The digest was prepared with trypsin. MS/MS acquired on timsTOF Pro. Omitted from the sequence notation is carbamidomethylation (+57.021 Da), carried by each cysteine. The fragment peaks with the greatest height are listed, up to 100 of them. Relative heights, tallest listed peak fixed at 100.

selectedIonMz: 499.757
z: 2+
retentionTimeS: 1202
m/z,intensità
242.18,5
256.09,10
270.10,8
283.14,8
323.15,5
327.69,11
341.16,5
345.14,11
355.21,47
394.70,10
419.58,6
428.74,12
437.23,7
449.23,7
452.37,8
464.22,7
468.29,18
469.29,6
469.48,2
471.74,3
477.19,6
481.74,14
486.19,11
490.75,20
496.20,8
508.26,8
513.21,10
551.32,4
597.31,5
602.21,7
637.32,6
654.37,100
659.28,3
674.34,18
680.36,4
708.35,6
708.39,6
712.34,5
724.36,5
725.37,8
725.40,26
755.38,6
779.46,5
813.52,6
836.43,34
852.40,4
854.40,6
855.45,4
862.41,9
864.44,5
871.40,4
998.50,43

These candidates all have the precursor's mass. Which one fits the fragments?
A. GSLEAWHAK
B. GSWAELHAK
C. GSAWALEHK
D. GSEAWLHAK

GSEAWLHAK, candidate D.

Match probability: 99%
Ions assigned: 256.09 b3-H2O+, 327.69 y5++, 345.14 b4+, 355.21 y3+, 437.23 internal WLH, 468.29 y4+, 490.75 precursor-H2O++, 508.26 internal AWLH, 513.21 b5-H2O+, 654.37 y5+, 708.39 y6-NH3+, 725.40 y6+, 836.43 y7-H2O+, 852.40 b8+, 998.50 precursor+